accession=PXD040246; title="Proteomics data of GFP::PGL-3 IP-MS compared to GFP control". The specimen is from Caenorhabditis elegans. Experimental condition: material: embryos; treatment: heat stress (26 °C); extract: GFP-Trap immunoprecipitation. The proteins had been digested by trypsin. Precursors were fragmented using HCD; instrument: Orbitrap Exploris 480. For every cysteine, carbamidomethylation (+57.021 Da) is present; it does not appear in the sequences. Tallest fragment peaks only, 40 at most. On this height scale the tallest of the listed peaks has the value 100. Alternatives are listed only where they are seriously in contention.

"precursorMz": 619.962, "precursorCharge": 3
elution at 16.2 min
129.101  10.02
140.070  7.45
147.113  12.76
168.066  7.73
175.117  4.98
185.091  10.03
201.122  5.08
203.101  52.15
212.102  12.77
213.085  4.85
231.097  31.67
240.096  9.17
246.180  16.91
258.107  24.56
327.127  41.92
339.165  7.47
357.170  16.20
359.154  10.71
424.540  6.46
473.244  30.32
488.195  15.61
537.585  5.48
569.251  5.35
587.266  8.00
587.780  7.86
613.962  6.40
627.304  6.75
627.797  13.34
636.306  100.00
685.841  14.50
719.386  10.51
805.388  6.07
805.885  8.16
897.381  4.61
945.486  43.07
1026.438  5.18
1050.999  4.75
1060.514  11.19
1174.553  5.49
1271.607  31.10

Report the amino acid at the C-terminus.
Lysine, written K.

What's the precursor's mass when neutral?
It comes to 1856.864 Da, via (m/z − 1.00728) × 3.

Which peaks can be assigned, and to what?
y1 at 147.113, y2 at 246.180, y6 at 719.386, y8 at 945.486, y8^2 at 473.244, y9 at 1060.514, y10 at 1174.553, y10^2 at 587.780, y11 at 1271.607, y11^2 at 636.306, y12^2 at 685.841, b2 at 231.097, b3 at 359.154, b4 at 488.195, b5 at 587.266, y1-H2O at 129.101, y11-H2O^2 at 627.304, y11-NH3^2 at 627.797, y14-H2O^2 at 805.388, y14-NH3^2 at 805.885, b2-H2O at 213.085, b5-H2O at 569.251, a2 at 203.101, precursor-H2O^3 at 613.962, int. PN at 212.102, int. EQ-H2O at 240.096, int. EQ at 258.107, int. PND at 327.127

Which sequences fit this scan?
#1 TEQEVPNDPESEKEVK [0.99]

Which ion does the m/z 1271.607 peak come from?
The peak at m/z 1271.607 belongs to y11, i.e. the last 11 residues (PNDPESEKEVK), charge 1+.

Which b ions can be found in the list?
b2, b3, b4 and b5.

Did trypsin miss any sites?
The chain stayed uncut after K13, which makes 1.

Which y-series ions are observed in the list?
y1, y2, y6, y8, y9, y10, y11 and y12.